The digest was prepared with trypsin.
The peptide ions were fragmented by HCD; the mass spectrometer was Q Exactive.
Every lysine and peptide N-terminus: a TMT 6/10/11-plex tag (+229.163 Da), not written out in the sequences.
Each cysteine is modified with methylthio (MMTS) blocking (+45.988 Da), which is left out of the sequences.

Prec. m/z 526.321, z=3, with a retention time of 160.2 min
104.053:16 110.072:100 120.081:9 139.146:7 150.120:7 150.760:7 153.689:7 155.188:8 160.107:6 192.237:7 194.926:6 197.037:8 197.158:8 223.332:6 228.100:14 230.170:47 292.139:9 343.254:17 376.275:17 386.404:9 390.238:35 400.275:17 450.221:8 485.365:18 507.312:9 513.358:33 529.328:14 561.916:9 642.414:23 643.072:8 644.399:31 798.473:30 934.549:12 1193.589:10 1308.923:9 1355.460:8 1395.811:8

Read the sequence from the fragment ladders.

Neutral precursor mass: 1575.941 Da, from m/z 526.321 at charge 3+.

For the y series, read from the C-terminus and start from water plus a proton (19.018):
y1 376.275: +357.257 = K(+229.16)
y2 529.328: +153.053 = H(+15.99)
y3 642.414: +113.086 = L/I
Delta mass, final y ion to intact peptide (MH+): 934.53 = a gap that this step does not resolve

In the b series, reading runs from the N-terminus and begins at a proton (1.007):
b1 343.254: +342.247 = L/I with the terminal +229.16
b2 400.275: +57.021 = G
b3 513.358: +113.083 = L/I
b4 644.399: +131.041 = M
b6 798.473: +154.074 = a gap (could be G + P, in either order)

Given the precursor mass, the b ion at 798.473 and the y ion at 642.414 break bonds that are 137.07 apart: H

The steps fix LGLM[154.074]HLH[+15.9949]K, where a mass stands for residues that they leave open. L is written for L/I.

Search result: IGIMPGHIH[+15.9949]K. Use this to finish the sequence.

PG accounts for the 154.074 gap (calc. 154.074).
Total: 1575.932 Da calculated, 1575.941 Da from the precursor.

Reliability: very likely
Peak annotations:
104.053  immonium M
110.072  immonium H
230.170  tag ion
292.139  int. PGH
343.254  b1
376.275  y1
390.238  y4++
400.275  b2
485.365  a3
513.358  b3
529.328  y2
642.414  y3
644.399  b4
798.473  b6